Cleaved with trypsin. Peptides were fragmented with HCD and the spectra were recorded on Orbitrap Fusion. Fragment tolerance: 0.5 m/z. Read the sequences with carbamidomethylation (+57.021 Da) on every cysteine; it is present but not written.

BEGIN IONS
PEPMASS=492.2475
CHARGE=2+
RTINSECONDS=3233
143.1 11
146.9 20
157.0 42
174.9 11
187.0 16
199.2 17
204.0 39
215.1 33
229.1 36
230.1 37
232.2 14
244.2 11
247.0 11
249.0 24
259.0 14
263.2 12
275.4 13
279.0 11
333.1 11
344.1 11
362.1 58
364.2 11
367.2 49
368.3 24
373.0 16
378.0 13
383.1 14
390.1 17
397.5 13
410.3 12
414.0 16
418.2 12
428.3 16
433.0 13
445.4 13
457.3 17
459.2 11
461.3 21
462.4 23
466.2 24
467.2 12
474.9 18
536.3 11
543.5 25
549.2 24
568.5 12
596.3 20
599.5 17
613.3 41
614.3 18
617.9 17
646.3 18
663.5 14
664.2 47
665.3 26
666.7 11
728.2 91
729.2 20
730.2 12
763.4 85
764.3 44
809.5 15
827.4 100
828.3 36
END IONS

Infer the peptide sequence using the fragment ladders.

From precursor m/z 492.2475 and charge 2+, the neutral mass comes to 982.480 Da.

Series: y; read from: C-terminus; start: water plus a proton (19.018):
y1 146.9: +127.9 = K/Q
y2 204.0: +57.1 = G
y3 367.2: +163.2 = Y
y4 466.2: +99.0 = V
y5 613.3: +147.1 = a gap consistent with F, or M(+15.99)
y6 728.2: +114.9 = D
y7 827.4: +99.2 = V
Remaining mass between the last y ion and MH+: 156.1 = a gap consistent with R, or G + V

Partial sequence: <gap 156.1>VD<gap 147.1>VYG(K/Q).

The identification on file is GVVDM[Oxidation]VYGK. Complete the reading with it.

GV weighs 156.090, for the gap of 156.1.
M[Oxidation] weighs 147.035, for the gap of 147.1.
Peptide mass: 982.479 Da (calculated).

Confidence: very strong, 99%
Peak assignments:
- 146.9: y1
- 157.0: b2
- 187.0: y2-NH3
- 204.0: y2
- 367.2: y3
- 466.2: y4
- 613.3: y5
- 614.3: y5 M+1
- 728.2: y6
- 729.2: y6 M+1
- 827.4: y7
- 828.3: y7 M+1